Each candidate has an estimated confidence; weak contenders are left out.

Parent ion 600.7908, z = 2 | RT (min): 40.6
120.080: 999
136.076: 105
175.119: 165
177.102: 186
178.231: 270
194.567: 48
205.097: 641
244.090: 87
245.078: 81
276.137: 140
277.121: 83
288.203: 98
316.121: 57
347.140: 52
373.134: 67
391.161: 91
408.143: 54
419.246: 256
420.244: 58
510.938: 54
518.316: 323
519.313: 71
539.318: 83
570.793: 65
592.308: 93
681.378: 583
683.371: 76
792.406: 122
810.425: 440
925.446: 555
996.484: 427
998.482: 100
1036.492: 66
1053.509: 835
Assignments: 175.119 = y1 | 288.203 = y2 | 419.246 = y3 | 518.316 = y4 | 681.378 = y5 | 810.425 = y6 | 925.446 = y7 | 996.484 = y8 | 1053.509 = y9 | 205.097 = b2 | 276.137 = b3 | 391.161 = b4 | 792.406 = y6-18 | 1036.492 = y9-17 | 177.102 = a2 | 245.078 = DE internal | 373.134 = GADE internal | 408.143 = DEY internal | 120.080 = F immonium | 136.076 = Y immonium
Assignment: FGADEYVMLR (99%)
Modifications: none
Chemical formula: C54H81N13O16S
Theoretical neutral mass: 1199.5645 Da
Cleavages seen: 9 of 9
Measured neutral mass: 1199.567 Da
Order taken from the database: none

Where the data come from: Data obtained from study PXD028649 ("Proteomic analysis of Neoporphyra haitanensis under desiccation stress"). organism=Pyropia haitanensis. Freeze-dried thalli lysed in SDT buffer, acetone-precipitated, trypsin-digested, desalted; peptides fractionated and analysed by nano-LC (Easy-nLC 1200, PepMap C18) MS/MS on an Orbitrap Fusion Lumos; label-free quantification. The sample: material: thalli; treatment: hydrated (control). Proteins were proteolysed with trypsin. Instrument used: Orbitrap Fusion Lumos. Fragmentation used: HCD.